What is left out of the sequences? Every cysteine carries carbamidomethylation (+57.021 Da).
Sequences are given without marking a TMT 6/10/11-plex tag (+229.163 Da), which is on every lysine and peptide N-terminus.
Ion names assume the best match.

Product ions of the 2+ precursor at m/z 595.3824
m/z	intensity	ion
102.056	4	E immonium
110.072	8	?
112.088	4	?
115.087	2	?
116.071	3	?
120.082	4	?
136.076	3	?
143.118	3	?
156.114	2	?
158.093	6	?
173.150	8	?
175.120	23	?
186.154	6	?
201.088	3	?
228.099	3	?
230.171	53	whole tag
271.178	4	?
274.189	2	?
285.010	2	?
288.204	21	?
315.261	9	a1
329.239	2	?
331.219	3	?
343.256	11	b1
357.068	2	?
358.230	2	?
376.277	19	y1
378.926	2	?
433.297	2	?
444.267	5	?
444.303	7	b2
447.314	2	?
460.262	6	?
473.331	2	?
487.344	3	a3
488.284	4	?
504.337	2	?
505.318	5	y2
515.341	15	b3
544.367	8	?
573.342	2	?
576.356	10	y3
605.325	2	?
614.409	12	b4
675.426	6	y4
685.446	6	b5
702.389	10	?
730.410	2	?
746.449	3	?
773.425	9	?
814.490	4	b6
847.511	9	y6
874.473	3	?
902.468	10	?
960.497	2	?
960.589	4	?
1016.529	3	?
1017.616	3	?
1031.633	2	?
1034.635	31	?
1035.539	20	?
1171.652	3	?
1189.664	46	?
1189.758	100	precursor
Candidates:
- LTAVAEK [almost certain]
Modified residues: only the fixed ones
Elemental formula: C48[13C]8H98N10[15N]2O15
Mass error: +1.6 ppm
Intensity explained: 47%
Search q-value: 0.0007
Observed mass: 1188.750 Da

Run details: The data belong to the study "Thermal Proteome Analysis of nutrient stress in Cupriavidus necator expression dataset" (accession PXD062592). The specimen is from Cupriavidus necator H16. Recorded for this sample: strain: H16; material: cells. Cleavage enzyme: trypsin. Mass spectrometer: Q Exactive. Where isotope peaks gave a fragment's charge, it was converted to its singly charged m/z.